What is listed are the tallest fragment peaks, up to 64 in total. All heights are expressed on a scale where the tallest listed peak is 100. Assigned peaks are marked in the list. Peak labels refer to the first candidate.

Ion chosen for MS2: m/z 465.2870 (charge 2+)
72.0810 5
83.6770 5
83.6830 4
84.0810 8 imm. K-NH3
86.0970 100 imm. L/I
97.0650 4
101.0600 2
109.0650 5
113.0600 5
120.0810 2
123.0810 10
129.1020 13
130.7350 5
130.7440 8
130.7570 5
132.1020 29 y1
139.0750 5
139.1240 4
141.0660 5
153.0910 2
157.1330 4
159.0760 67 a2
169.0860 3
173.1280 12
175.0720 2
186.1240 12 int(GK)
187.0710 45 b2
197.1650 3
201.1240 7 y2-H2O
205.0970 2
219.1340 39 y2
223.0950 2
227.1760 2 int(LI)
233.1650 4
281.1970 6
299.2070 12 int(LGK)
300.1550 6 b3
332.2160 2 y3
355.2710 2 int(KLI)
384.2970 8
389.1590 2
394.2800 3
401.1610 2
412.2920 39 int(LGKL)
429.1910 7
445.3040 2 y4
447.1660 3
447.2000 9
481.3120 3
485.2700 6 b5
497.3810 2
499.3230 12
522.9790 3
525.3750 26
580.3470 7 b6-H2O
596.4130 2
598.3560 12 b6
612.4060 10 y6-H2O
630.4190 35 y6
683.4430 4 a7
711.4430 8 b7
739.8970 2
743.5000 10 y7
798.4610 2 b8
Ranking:
#1 DALGKLISI, probability 0.99
Mods: none; Backbone bonds with an ion: 6 of 8; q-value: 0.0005; Source protein: Stalled ribosome sensor GCN1 (GCN1, Q92616); Taxon: Homo sapiens; Measured neutral mass: 928.559 Da

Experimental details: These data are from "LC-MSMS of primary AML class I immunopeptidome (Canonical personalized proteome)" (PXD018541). Species: Homo sapiens. About 98 million thawed leukemic blasts were snap-frozen. MHC class I peptides were immunopurified and analysed by label-free LC-MS/MS on a Q Exactive HF, mostly in two technical replicates per sample. Sample details: material: leukemic blasts; clinical group: acute myeloid leukemia; extract: MHC class I peptides. Was there a digestion step? No, the peptides were measured without protease treatment. Instrument of acquisition: Q Exactive HF.